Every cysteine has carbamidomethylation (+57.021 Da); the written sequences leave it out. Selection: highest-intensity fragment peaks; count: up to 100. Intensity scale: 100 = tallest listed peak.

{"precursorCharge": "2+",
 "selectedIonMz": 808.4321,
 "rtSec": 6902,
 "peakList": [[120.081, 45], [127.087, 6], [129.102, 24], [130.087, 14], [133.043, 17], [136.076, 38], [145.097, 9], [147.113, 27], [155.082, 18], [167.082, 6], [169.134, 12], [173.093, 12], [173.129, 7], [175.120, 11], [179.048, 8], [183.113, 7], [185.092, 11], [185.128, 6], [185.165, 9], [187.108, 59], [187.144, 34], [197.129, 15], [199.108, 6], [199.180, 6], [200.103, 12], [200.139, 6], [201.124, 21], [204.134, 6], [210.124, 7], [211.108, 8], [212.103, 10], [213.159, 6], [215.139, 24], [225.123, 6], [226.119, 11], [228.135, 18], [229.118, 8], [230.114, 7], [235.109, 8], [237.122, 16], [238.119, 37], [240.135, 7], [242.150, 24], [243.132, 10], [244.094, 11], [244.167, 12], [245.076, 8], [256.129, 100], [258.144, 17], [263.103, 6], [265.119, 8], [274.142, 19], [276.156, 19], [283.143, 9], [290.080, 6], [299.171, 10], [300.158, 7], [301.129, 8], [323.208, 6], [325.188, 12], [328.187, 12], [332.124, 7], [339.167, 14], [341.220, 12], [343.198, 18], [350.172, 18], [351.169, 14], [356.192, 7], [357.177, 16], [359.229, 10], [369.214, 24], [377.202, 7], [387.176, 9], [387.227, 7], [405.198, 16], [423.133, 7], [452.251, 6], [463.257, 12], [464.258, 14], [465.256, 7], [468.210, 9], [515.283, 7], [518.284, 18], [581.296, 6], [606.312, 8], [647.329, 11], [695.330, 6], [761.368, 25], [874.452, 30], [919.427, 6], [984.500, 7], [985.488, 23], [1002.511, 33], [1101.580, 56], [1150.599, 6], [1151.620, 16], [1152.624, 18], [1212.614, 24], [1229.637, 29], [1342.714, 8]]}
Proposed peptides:
  ATTLQVQLNELEEK (prob. 0.99)
Mods: none; Formula: C69H118N18O26; Intensity explained: 45%; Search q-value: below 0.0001; From protein: MATH domain-containing protein (pqn-87, G2HK03); Order not shown by the fragments: A1-T2
Ion assignments: 147.113: y1, 276.156: y2, 405.198: y3, 518.284: y4, 647.329: y5, 761.368: y6, 874.452: y7, 1002.511: y8, 1101.580: y9, 1229.637: y10, 1342.714: y11, 173.093: b2, 274.142: b3, 387.227: b4, 515.283: b5, 129.102: y1-H2O, 130.087: y1-NH3, 258.144: y2-H2O, 984.500: y8-H2O, 985.488: y8-NH3, 1212.614: y10-NH3, 606.312: y10-H2O^2+, 155.082: b2-H2O, 256.129: b3-H2O, 369.214: b4-H2O, 145.097: a2, 359.229: a4, 325.188: TLQ-H2O internal, 339.167: LNE-H2O internal, 341.220: LQV internal, 343.198: TLQ internal, 356.192: QVQ internal, 357.177: LNE internal

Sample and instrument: Organisms in this study: Caenorhabditis elegans and Homo sapiens. Proteolysis was carried out with trypsin. Instrument: Q Exactive HF (fragmentation by HCD).